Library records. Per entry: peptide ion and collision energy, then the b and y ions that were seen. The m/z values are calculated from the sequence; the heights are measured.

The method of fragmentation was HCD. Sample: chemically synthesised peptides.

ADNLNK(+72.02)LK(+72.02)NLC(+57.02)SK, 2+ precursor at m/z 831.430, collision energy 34
147.11 39 y1
187.07 29 b2
234.14 51 y2
301.11 100 b3
414.20 21 b4
528.24 18 b5
578.30 5 b9++
728.36 32 b6
841.44 13 b7
1268.68 5 b10

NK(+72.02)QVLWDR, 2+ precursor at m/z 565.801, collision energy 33
175.12 68 y1
290.15 15 y2
315.17 64 b2
443.22 19 b3
476.23 37 y3
508.78 4 y7++
542.29 5 b4
589.31 51 y4
688.38 62 y5
816.44 100 y6
1016.55 5 y7

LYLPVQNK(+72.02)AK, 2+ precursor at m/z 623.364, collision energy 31
147.11 9 y1
218.15 4 y2
277.15 100 b2
380.22 3 y6++
390.24 6 b3
418.27 4 y3
428.75 46 y7++
485.29 21 y8++
532.31 10 y4
586.36 2 b5
660.37 18 y5
759.44 10 y6
856.49 93 y7
969.57 17 y8
1132.64 1 y9

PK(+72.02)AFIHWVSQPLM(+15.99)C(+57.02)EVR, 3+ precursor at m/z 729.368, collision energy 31
175.12 39 y1
274.19 12 y2
298.18 11 b2
369.21 42 b3
383.72 100 b6++
476.76 82 b7++
526.29 12 b8++
563.26 6 y4
569.81 6 b9++
629.37 29 b5
710.30 1 y5
710.84 8 y11++
766.42 61 b6
823.38 13 y6
944.96 2 y15++
952.50 20 b7
1045.02 26 y16++
1048.49 2 y8
1138.60 2 b9
1266.66 2 b10

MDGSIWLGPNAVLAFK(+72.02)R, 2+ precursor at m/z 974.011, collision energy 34
175.12 100 y1
247.07 7 b2
304.10 6 b3
375.24 9 y2
504.21 8 b5
593.34 9 y4
690.29 11 b6
706.42 8 y5
1087.63 22 y9
1144.65 77 y10
1257.73 27 y11
1443.81 20 y12

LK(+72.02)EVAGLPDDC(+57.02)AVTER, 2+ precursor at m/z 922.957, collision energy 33
175.12 100 y1
304.16 29 y2
314.21 32 b2
443.25 52 b3
1175.54 25 y10